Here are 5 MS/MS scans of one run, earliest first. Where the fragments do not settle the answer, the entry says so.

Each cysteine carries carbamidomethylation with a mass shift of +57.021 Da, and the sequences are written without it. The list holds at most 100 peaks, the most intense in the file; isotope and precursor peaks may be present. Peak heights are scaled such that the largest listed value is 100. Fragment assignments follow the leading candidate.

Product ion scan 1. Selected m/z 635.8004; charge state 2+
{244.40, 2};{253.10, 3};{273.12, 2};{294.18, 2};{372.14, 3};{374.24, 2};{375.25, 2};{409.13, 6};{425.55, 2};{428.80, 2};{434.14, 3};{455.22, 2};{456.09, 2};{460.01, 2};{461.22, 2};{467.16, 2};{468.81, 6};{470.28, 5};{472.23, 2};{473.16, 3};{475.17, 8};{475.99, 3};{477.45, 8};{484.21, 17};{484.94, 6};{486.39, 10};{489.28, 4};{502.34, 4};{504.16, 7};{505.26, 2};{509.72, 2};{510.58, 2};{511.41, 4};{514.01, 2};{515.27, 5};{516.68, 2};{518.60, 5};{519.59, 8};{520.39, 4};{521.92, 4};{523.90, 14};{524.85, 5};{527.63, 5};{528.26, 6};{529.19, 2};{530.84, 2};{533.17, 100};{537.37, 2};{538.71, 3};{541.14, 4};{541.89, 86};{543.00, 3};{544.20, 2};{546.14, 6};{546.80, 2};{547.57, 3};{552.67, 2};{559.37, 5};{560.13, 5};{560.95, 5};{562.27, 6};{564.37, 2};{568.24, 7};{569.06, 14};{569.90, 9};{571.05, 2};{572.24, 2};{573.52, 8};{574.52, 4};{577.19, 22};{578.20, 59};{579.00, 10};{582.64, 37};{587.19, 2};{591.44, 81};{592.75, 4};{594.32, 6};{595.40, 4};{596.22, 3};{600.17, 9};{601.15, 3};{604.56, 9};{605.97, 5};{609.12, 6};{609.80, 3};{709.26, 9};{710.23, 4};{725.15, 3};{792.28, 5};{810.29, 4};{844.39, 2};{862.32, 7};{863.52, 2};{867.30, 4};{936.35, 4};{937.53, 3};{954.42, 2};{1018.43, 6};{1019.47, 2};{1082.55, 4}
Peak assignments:
y5+	461.22
y6+	562.27
y8+	862.32
y9+	1018.43
y10++	578.20
b2+	253.10
b3+	409.13
b4+	546.14
b5+	709.26
b6+	810.29
b7+	867.30
b9+	1082.55
b9++	541.89
b10++	591.44
b4-H2O+	528.26
b6-H2O+	792.28
b8-H2O+	936.35
b5+ M+1	710.23
y9+ M+1	1019.47
Potential peptides:
- DHRHYTGSQVA | high
PTMs: none
Chemical formula: C53H79N19O18
Bond coverage: 9 of 10
Species: Schizosaccharomyces pombe

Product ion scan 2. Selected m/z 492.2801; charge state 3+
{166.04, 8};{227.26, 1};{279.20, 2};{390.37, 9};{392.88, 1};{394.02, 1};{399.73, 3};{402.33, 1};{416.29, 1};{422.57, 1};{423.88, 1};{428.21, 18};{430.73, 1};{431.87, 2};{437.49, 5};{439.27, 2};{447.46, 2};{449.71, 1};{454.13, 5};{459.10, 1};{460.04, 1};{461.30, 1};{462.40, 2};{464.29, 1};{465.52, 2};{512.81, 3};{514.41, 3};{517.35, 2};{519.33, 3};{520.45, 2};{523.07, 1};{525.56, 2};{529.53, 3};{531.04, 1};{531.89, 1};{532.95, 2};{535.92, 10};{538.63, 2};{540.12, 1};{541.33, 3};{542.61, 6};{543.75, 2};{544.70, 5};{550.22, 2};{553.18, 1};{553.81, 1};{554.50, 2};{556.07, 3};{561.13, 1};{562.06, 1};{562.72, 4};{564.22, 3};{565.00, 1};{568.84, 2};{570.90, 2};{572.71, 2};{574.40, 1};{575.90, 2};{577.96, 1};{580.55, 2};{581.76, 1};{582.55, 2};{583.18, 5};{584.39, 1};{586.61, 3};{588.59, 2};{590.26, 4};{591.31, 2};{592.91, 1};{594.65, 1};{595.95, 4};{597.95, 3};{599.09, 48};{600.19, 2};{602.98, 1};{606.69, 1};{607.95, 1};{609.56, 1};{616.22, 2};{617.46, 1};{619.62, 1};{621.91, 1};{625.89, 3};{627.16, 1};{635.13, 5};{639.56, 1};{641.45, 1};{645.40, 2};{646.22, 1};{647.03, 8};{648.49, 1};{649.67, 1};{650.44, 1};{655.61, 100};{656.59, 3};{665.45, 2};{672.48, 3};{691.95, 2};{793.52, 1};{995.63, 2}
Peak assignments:
y1+	166.04
y2+	279.20
b5+	517.35
b6+	645.40
b11++	599.09
b12++	655.61
Potential peptides:
- DAKSDKPKNVLIF | high
PTMs: none
Chemical formula: C67H111N17O20
Bond coverage: 4 of 12
Species: Schizosaccharomyces pombe

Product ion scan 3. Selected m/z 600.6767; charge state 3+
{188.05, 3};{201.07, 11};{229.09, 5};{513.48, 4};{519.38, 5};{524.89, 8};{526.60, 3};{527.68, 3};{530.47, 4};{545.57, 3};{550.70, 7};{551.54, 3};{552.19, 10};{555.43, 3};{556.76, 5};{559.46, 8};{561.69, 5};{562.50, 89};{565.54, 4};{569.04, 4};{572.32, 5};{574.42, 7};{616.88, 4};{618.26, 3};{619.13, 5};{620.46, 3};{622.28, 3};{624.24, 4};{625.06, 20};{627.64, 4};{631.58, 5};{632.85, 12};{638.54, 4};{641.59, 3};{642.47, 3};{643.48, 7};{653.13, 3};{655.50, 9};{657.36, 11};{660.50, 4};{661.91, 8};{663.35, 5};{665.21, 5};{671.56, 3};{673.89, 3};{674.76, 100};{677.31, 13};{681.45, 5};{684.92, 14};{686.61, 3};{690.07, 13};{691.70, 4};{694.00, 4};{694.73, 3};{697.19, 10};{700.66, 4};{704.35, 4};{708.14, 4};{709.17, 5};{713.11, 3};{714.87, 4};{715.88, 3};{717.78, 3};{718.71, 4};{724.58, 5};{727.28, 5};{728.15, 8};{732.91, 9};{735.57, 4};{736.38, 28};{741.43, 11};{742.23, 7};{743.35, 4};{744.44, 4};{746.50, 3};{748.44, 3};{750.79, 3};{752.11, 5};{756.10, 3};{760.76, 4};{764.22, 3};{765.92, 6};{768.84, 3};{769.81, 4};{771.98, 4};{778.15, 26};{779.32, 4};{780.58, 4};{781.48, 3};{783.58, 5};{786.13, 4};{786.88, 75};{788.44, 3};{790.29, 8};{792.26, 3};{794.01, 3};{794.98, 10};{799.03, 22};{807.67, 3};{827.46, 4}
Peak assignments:
y12++	736.38
y13++	786.88
y13+++	524.89
y14+++	562.50
b2+	229.09
b12++	677.31
b13++	741.43
a2+	201.07
b13-NH3++ or b13-H2O++	732.91
Potential peptides:
- DLTGSQRIKKILQNW | medium

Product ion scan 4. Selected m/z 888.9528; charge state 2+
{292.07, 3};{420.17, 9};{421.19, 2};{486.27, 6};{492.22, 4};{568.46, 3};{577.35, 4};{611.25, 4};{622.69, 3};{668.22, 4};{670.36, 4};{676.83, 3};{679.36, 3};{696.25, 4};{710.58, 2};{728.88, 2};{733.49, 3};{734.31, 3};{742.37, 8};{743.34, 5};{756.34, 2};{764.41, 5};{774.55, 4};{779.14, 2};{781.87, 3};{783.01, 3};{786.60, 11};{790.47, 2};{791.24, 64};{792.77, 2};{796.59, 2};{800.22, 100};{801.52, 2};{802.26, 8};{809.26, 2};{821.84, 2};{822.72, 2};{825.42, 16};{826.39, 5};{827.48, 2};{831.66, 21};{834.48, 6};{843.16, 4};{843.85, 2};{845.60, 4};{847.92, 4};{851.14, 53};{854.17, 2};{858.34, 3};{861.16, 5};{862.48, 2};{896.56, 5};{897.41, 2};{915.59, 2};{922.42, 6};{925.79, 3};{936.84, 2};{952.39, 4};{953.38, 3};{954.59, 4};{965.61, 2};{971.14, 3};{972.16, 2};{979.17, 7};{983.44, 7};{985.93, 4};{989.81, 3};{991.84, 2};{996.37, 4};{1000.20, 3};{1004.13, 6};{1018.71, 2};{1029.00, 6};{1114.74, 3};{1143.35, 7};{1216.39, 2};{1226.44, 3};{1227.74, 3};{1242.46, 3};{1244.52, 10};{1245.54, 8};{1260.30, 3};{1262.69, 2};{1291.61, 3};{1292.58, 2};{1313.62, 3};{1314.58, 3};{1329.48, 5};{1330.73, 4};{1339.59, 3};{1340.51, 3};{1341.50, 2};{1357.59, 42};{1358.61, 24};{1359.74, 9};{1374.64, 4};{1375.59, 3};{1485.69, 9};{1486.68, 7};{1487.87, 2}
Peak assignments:
y2+	292.07
y3+	420.17
y8+	952.39
y11+	1291.61
y14++	831.66
b4+	486.27
b6+	696.25
b7+	825.42
b8+	896.56
b9+	983.44
b11+	1244.52
b12+	1357.59
b13+	1485.69
b14++	800.22
b6-NH3+	679.36
b11-H2O+	1226.44
b12-H2O+	1339.59
y3+ M+1	421.19
b7+ M+1	826.39
b8+ M+1	897.41
y8+ M+1	953.38
b11+ M+1	1245.54
y11+ M+1	1292.58
b12+ M+1	1358.61
b13+ M+1	1486.68
Potential peptides:
- DLTRPLEASCTLKLC | high
PTMs: only the fixed ones
Chemical formula: C74H129N21O25S2
Bond coverage: 10 of 14
Species: Schizosaccharomyces pombe

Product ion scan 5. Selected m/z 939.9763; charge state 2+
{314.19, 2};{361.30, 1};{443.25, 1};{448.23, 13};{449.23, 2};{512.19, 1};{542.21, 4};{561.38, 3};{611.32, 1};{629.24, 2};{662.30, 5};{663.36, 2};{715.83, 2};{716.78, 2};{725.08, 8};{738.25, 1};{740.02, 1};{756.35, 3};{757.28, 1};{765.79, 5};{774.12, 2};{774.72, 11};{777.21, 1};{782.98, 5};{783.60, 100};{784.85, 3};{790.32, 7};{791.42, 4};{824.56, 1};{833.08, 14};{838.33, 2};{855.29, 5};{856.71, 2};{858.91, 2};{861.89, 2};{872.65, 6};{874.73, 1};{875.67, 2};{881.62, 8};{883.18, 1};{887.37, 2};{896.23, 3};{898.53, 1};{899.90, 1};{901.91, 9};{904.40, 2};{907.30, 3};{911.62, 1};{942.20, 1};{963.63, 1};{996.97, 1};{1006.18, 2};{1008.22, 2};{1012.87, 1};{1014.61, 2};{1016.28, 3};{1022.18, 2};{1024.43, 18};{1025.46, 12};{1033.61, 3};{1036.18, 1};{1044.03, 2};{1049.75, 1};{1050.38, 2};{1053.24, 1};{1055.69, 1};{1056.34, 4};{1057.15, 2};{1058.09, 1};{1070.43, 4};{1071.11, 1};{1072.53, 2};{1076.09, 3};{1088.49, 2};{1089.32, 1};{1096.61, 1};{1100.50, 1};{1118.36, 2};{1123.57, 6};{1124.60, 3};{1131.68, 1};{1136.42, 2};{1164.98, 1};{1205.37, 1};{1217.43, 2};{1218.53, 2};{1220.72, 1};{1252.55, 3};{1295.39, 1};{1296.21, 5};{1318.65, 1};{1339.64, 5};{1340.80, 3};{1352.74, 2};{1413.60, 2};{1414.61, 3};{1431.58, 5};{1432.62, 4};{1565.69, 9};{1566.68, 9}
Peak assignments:
y4+	448.23
y5+	561.38
y6+	662.30
y7+	790.32
y9+	1024.43
y10+	1123.57
y11+	1252.55
y12+	1339.64
y14+	1565.69
y14++	783.60
y15++	833.08
b7+	756.35
b8+	855.29
b11+	1217.43
b13+	1431.58
b16++	881.62
b8-NH3+	838.33
b13-H2O+	1413.60
b13-NH3+	1414.61
y14-H2O++ or y14-NH3++	774.72
y4+ M+1	449.23
y6+ M+1	663.36
b7+ M+1	757.28
y7+ M+1	791.42
y9+ M+1	1025.46
y10+ M+1	1124.60
b11+ M+1	1218.53
y12+ M+1	1340.80
b13+ M+1	1432.62
y14+ M+1	1566.68
Potential peptides:
- DVVPESEVSFQTISSRV | high
PTMs: none
Chemical formula: C81H131N21O30
Bond coverage: 11 of 16
Species: Schizosaccharomyces pombe

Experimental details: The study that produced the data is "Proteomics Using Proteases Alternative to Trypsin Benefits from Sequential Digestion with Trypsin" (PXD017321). Taxon: Schizosaccharomyces pombe OY26. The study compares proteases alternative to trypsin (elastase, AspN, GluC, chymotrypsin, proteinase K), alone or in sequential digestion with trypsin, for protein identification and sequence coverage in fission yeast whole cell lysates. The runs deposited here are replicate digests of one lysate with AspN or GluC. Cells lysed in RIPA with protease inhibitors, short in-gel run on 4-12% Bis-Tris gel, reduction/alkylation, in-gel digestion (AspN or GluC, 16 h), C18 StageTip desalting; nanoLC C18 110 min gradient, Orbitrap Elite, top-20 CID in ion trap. Experimental condition: strain: oy26; material: whole cell lysate; extract: in-gel digest with AspN. The enzyme used for digestion was Asp-N. How were the spectra acquired? On LTQ Orbitrap Elite, using CID. Fragment masses are of low resolution, good to about 0.5 m/z.